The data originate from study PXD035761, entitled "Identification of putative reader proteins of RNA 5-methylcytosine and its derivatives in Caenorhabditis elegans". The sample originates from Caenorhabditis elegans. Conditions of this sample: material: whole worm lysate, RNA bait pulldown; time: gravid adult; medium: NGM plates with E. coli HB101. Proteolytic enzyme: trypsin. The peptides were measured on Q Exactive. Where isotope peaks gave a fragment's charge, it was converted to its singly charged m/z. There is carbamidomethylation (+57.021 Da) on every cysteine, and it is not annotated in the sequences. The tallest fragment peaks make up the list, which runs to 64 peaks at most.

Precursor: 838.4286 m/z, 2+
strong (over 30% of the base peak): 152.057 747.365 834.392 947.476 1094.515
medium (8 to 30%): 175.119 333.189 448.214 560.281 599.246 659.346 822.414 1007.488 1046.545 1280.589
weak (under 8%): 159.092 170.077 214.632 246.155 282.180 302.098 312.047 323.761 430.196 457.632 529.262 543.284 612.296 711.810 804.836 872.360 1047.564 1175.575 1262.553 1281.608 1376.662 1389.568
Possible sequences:
#1 VSISNEVISPTTN[+0.9840]GTR [99%]
Mods: deamidation on N13 | Theoretical neutral mass: 1674.8424 Da | Mass error: +0.1 ppm | Cleavages seen: 9 of 15 | From protein: ELM2 domain-containing protein (CELE_Y42H9AR.4, Q9N3Y3) | Measured neutral mass: 1674.843 Da | Order taken from the database: V1-I3, S4-N5, P10-T12, G14-T15
Fragment ions: 175.119 [y1], 333.189 [y3], 448.214 [y4], 747.365 [y7], 834.392 [y8], 947.476 [y9], 1046.545 [y10], 1175.575 [y11], 1376.662 [y13], 282.180 [b3-H2O], 612.296 [b6-H2O]